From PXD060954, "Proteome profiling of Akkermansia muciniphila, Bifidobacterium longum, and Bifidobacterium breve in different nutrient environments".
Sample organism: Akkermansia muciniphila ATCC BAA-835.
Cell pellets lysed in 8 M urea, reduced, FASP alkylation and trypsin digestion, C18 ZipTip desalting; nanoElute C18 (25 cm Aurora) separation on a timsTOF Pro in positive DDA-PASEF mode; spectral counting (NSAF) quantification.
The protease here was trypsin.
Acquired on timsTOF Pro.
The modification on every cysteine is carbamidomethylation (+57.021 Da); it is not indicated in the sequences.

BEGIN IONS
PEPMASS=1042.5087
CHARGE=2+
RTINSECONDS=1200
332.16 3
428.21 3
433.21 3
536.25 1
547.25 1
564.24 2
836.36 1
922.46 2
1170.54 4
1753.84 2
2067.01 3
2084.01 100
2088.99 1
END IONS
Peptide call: PAYTMGGTGGGIVYNVEELR - probable
Theoretical neutral mass: 2083.0044 Da
Precursor mass error: -0.8 ppm
Precursor neutral mass: 2083.003 Da
Peak assignments: [(332.16, "b3"), (433.21, "b4"), (536.25, "a5"), (564.24, "b5"), (836.36, "b9"), (922.46, "y7"), (2084.01, "p")]